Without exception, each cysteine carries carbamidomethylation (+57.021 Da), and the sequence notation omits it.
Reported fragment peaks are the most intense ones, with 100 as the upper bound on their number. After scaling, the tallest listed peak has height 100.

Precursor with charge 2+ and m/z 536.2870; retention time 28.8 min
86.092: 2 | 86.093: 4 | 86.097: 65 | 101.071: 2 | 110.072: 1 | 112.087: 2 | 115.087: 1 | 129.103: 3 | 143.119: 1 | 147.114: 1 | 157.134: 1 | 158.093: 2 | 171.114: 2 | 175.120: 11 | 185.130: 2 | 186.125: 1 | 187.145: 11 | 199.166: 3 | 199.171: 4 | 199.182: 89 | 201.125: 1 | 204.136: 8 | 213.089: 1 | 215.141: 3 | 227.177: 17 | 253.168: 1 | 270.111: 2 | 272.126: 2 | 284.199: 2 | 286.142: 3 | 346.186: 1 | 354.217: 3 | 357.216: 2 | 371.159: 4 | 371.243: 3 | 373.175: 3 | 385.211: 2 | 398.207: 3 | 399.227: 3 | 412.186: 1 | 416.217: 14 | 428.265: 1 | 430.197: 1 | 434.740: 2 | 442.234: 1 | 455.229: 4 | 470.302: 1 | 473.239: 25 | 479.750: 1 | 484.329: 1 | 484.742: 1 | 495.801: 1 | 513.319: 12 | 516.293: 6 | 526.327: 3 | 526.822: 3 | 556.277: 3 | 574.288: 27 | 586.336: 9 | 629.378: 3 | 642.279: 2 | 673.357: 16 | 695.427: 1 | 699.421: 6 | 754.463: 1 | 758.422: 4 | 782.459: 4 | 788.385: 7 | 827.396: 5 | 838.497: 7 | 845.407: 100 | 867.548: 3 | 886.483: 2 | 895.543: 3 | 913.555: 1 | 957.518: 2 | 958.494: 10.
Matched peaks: immonium L/I (86.10) | y1-H2O (129.10) | int IG-CO (143.12) | y1 (147.11) | int IG (171.11) | y2-H2O (186.13) | a2 (199.18) | int VT (201.13) | y2 (204.14) | int PD (213.09) | b2 (227.18) | int GPD (270.11) | int GDV (272.13) | b3 (284.20) | int IGD (286.14) | int TGPD (371.16) | int GDVT (373.18) | int IGDV (385.21) | y4-H2O (398.21) | b4 (399.23) | y4 (416.22) | y5-H2O (455.23) | y5 (473.24) | y10^2 (479.75) | y6-H2O (556.28) | y6 (574.29) | y7 (673.36) | y8 (788.39) | y9-H2O (827.40) | y9 (845.41) | y10 (958.49)
Top hit: LIGDVTGPDGK - 0.99
Modified residues: none; Chemical formula: C46H78N12O17; Precursor mass error: -1.3 ppm; Intensity explained: 75%; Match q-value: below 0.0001; Order not shown by the fragments: P8-D9
Probable co-eluting peptide: TIRLPNSLR [z=2] - y1 (175.12) | b2 (215.14) | b3 (371.24) | b4 (484.33) | y5 (586.34) | b6 (695.43) | y6 (699.42) | b7 (782.46) | b8 (895.54)

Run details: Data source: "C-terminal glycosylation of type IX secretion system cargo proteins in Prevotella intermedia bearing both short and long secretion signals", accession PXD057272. Species sampled: Prevotella intermedia ATCC 25611 = DSM 20706. Experimental condition: strain: ATCC 25611; medium: brain-heart infusion and tryptic soy broth with hemin, vitamin K and cysteine; time: 24 h growth. Proteins were cut into peptides with trypsin. Instrument of acquisition: Orbitrap Fusion Lumos.